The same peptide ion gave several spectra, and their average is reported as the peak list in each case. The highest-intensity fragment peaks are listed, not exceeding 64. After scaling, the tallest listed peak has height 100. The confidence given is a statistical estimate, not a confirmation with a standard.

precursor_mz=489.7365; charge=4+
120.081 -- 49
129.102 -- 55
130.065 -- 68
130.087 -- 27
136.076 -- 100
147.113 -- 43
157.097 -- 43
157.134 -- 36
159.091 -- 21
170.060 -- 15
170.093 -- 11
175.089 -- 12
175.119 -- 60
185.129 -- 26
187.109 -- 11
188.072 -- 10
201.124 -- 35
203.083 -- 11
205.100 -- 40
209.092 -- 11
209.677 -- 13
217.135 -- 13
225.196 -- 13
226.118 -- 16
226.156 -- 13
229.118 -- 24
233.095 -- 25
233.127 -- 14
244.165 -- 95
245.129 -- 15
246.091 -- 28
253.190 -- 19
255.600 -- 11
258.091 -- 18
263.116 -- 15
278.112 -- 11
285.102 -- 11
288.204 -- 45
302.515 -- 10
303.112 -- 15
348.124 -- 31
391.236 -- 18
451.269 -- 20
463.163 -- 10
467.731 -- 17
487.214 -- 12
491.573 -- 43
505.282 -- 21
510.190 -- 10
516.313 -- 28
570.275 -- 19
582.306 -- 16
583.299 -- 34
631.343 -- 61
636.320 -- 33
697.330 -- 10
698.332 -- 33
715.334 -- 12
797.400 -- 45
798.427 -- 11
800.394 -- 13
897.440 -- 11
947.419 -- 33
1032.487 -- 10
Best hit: TMDIGGDKELPYMNFPK
Reliability: very high, 99%
Bond coverage: 8 of 16 | Source protein: Phosphoenolpyruvate-protein phosphotransferase (ptsI, P08839) | Protein positions: 333-349 | Species: Escherichia coli | Residues the ladder does not order: T1-M2, I4-E9, L10-Y12
Peak assignments: 136.076: immonium Y; 244.165: y2; 129.102: y1-H2O; 120.081: immonium F; 147.113: y1; 205.100: a2; 636.320: y5; 947.419: b9; 348.124: b3; 130.087: y1-NH3; 233.095: b2; 505.282: y4; 570.275: b11-H2O 2+; 391.236: y3; 226.156: y2-H2O

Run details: The sample was taken from Escherichia coli. Spectra were acquired by HCD fragmentation.